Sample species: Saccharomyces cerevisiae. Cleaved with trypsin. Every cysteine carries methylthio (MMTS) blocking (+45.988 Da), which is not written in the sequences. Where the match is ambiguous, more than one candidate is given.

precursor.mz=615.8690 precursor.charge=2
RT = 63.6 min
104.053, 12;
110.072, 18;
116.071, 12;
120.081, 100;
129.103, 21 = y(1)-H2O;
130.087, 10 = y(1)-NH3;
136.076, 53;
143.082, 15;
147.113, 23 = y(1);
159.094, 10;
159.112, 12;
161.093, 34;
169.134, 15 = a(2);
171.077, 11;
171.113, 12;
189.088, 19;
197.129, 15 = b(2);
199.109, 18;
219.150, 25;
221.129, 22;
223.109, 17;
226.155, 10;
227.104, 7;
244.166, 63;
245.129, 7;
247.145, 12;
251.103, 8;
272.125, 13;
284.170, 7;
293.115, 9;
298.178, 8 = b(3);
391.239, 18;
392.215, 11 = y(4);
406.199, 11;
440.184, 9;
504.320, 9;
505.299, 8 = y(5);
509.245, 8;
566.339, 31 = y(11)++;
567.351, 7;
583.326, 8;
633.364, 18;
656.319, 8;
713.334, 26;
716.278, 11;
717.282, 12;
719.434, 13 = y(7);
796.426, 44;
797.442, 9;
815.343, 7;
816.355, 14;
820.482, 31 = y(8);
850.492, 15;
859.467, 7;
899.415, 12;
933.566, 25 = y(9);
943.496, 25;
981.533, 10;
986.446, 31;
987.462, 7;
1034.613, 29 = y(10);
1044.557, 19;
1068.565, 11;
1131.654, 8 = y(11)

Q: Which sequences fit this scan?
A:
1. VPTLTTLLTSGK | 0.99

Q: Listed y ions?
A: y1, y4, y5, y7, y8, y9, y10 and y11.